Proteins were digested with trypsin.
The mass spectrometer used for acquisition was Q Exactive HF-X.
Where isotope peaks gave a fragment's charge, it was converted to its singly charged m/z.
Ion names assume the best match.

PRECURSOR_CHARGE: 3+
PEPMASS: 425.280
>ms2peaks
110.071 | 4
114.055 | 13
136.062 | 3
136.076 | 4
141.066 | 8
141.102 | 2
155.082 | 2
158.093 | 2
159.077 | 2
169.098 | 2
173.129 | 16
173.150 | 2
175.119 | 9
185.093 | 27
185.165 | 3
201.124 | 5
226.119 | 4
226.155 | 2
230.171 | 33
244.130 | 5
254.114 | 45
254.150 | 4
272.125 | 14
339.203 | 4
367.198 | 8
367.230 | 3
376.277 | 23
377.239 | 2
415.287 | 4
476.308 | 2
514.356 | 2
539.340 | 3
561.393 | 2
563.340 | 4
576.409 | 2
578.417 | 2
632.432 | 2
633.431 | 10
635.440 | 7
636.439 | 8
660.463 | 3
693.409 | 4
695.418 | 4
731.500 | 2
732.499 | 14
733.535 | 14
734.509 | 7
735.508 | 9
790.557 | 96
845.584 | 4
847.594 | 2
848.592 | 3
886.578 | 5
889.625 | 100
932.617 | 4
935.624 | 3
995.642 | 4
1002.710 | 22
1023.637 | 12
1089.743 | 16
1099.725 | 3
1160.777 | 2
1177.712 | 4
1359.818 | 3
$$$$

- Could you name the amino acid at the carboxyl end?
  K, that is, lysine.

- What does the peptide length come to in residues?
  Its length is 8 residues.

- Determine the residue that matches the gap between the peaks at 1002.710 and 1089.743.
  Observed difference: 87.033. Matching residue: serine (S). Residue mass: 87.032.

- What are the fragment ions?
  889.63: y_4
790.56: y_3
254.11: b_3-H2O
230.17: cleaved tag
185.09: b_2
376.28: y_1
1002.71: y_5
1089.74: y_6
173.13: internal-SL-CO
272.13: b_3
733.54: y_2
114.06: b_1
141.07: internal-AS-H2O
367.20: b_4-H2O
244.13: a_3
201.12: internal-SL
415.29: internal-GK[TMT6plex]
159.08: internal-AS
1160.78: y_7
514.36: internal-VGK[TMT6plex]

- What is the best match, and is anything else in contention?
  [Acetyl]-AASLVGK[TMT6plex]K[TMT6plex] (99%)

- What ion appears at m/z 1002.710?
  Peak m/z 1002.710 -> y_5: the last 5 residues (LVGKK), charge 1+.

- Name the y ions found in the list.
  y1, y2, y3, y4, y5, y6 and y7.

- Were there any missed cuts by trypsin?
  1; cleavage was missed after K7.

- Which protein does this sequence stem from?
  Inosine triphosphate pyrophosphatase (ITPA, Q9BY32), residues 2 to 9.